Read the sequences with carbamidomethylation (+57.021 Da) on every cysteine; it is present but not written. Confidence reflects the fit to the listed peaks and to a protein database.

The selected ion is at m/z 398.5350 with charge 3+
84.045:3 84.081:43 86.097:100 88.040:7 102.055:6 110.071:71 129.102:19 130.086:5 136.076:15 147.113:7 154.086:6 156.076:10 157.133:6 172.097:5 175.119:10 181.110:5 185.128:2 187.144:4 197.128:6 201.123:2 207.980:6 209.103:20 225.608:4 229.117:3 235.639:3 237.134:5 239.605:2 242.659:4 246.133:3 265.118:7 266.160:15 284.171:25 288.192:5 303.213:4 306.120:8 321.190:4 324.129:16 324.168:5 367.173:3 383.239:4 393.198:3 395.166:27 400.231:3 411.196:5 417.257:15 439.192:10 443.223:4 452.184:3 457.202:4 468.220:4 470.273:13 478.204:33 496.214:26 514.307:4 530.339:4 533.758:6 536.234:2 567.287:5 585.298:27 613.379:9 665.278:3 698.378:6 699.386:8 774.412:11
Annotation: 147.113 = y1 +K, 284.171 = y2 +H, 383.239 = y3 +V, 470.273 = y4 +S, 235.639 = y4^2, 585.298 = y5 +D, 698.378 = y6 +L, 209.103 = b2 +HA, 324.129 = b3 +D, 395.166 = b4 +A, 496.214 = b5 +T, 129.102 = y1-H2O, 130.086 = y1-NH3, 266.160 = y2-H2O, 567.287 = y5-H2O, 306.120 = b3-H2O, 478.204 = b5-H2O, 239.605 = b5-H2O^2, 181.110 = a2, 367.173 = a4, 468.220 = a5, 201.123 = LD-CO internal, 229.117 = LD internal, 237.134 = VH internal, 324.168 = SVH internal, 439.192 = DSVH internal, 84.081 = imm K-NH3, 86.097 = imm L/I, 88.040 = imm D, 110.071 = imm H
ID: HADATLDSVHK
Estimated probability: 0.99
Theoretical neutral mass: 1192.5836 Da
Error: -0.4 ppm
Cleavages seen: 9 of 10
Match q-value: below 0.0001
Observed mass: 1192.583 Da
Probable second peptide in the scan: KYEDEINKR, charge 3, m/z 398.88; its peaks: 175.119 = y1, 303.213 = y2, 417.257 = y3, 530.339 = y4, 536.234 = b4, 665.278 = b5, 774.412 = y6

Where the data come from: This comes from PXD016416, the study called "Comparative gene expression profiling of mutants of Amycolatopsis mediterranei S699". The material is from Amycolatopsis mediterranei S699. Conditions of this sample: material: cells. The peptides result from digestion with trypsin. MS instrument: Q Exactive.